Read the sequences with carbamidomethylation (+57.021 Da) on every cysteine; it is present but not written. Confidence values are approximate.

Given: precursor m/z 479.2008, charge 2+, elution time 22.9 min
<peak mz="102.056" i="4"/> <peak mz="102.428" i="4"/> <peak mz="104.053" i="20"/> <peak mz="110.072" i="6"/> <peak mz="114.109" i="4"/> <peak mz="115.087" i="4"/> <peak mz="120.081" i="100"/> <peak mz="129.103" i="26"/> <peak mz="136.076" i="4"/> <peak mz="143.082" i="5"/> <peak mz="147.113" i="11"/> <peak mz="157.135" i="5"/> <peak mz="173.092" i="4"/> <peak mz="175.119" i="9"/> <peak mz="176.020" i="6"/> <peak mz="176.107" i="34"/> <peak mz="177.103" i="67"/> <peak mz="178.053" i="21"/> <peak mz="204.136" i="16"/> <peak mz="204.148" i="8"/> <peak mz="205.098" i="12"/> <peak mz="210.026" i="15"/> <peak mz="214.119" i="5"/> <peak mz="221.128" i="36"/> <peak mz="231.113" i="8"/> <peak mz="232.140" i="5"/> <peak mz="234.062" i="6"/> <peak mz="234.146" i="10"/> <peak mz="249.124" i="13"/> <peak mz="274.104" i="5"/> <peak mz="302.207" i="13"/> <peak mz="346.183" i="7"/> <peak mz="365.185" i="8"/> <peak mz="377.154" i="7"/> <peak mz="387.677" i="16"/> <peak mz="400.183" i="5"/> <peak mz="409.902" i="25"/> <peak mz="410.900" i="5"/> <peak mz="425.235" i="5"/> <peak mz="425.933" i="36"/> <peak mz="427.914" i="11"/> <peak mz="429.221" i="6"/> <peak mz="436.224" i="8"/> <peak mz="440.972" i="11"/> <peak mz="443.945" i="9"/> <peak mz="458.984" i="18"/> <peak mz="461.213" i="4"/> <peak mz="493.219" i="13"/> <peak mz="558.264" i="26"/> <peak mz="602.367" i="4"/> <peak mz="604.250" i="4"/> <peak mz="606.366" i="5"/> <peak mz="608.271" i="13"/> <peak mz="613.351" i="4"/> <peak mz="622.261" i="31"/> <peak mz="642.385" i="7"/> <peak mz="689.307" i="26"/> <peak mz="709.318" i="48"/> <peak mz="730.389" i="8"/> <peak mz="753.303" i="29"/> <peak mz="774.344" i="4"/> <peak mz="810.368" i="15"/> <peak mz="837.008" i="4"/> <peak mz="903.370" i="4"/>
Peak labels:
  175.119 y1 +R
  232.140 y2 +G
  346.183 y3 +N
  493.219 y4 +M[+15.9949]
  622.261 y5 +E
  753.303 y6 +M
  377.154 y6^2+
  205.098 b2 +GF
  429.221 y4-64
  558.264 y5-64
  604.250 y5-18
  689.307 y6-64
  177.103 a2
  102.056 imm E
  104.053 imm M
  120.081 imm F
Shortlist:
#1 GFMEM[+15.9949]NGR (confidence 0.99)
Modified residues: oxidation on M5
Chemical formula: C38H60N12O13S2
Explained intensity: 40%
Backbone bonds with an ion: 6 of 7
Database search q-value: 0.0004
Source protein: Lipid droplet-regulating VLDL assembly factor AUP1 (AUP1, Q9Y679)
Position in protein: 128-135
Residues the ladder does not order: G1-F2
Likely interfering peptide: FTTGDAMSK, charge 2, m/z 479.22; its peaks: y1 147.113, y2 234.146, b2 249.124, y3 365.185, y4 436.224, y6 608.271, y7 709.318, y8 810.368

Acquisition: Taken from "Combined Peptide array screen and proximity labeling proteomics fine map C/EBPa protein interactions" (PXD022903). The material is from Homo sapiens. The sample: strain: NB4; material: cells; extract: neutravidin pulldown of biotinylated proteins; method: BioID, label-free DDA, Q Exactive HF-X. The enzyme used for digestion was trypsin. The method of fragmentation was HCD.